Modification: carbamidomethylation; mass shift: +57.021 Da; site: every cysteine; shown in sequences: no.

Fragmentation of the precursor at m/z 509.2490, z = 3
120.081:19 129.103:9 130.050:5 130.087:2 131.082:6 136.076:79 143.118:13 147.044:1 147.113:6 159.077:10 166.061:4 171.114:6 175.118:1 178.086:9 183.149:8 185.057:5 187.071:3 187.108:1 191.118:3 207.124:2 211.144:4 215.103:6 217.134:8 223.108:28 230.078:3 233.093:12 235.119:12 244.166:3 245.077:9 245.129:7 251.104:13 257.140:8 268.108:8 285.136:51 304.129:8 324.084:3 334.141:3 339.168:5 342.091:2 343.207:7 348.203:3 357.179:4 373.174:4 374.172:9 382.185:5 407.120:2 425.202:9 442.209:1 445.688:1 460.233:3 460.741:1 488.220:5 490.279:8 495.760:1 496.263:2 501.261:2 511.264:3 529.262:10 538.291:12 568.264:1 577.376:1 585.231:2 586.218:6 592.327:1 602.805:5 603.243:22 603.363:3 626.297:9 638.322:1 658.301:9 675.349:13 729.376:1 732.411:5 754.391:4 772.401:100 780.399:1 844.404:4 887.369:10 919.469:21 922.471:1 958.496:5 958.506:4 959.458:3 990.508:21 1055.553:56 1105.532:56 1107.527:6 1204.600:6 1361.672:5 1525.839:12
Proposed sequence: YSAVDAFPHLYDK (99%)
Modifications: none
Formula: C72H100N16O21
Precursor error: +0.2 ppm
Share of listed intensity explained: 61%
Bond coverage: 10 of 12
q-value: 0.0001
Species: Trichoplusia ni
Observed mass: 1524.725 Da
Interpreted peaks: [(120.081, "imm(F)"), (129.103, "y_1-H2O"), (130.087, "y_1-NH3"), (131.082, "internal-SA-CO"), (136.076, "imm(Y)"), (143.118, "internal-AV-CO"), (147.113, "y_1"), (159.077, "internal-SA"), (171.114, "internal-AV"), (187.071, "internal-DA"), (187.108, "internal-VD-CO"), (207.124, "internal-PH-CO"), (215.103, "internal-VD"), (217.134, "internal-FP-CO"), (223.108, "a_2"), (233.093, "b_2-H2O"), (235.119, "internal-PH"), (245.129, "internal-FP"), (251.104, "b_2"), (304.129, "b_3-H2O"), (334.141, "internal-DAF"), (348.203, "internal-PHL"), (357.179, "internal-AVDA"), (373.174, "internal-SAVD"), (425.202, "y_3"), (460.233, "y_7^2"), (495.760, "y_8^2"), (496.263, "y_8^2 iso1"), (511.264, "internal-PHLY"), (538.291, "y_4"), (602.805, "y_10^2"), (626.297, "internal-PHLYD"), (638.322, "y_11^2"), (675.349, "y_5"), (754.391, "y_6-H2O"), (772.401, "y_6"), (919.469, "y_7"), (990.508, "y_8"), (1105.532, "y_9"), (1204.600, "y_10")]

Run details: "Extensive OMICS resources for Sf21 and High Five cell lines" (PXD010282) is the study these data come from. The study covers Spodoptera frugiperda and Trichoplusia ni. Recorded for this sample: strain: High Five; material: cells; extract: tryptic peptides, high pH reversed-phase prefractionated; method: MaxQuant Andromeda peak list, HCD FTMS. Digestion protease: trypsin. Peaks come from MaxQuant's processed lists, in which most multiply charged fragments are given as 1+.